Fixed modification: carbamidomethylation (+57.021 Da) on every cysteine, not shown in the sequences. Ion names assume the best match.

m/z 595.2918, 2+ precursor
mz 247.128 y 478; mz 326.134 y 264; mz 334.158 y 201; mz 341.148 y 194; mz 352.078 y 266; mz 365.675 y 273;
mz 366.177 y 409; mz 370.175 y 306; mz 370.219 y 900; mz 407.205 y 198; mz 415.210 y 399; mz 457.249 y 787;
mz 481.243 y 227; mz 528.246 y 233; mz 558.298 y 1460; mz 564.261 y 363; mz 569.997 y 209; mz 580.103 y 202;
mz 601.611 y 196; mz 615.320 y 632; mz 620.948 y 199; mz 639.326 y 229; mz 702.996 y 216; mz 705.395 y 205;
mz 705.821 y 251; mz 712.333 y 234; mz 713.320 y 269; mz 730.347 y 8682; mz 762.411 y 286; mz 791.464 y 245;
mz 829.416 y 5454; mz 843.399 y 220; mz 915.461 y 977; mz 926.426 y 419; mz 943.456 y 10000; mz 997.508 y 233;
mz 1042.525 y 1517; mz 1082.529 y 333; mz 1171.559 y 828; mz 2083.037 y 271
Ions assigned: nothing assigned
Best hit: unidentified

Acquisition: The sample material stems from Mus musculus. Sample conditions: treatment: proximity-dependent biotinylation of Lima1 interactors; extract: anti-biotin antibody enrichment of biotinylated peptides. The peptides result from digestion with trypsin. Instrument = timsTOF Pro. The software merged each recognised isotope cluster into one peak at charge 1.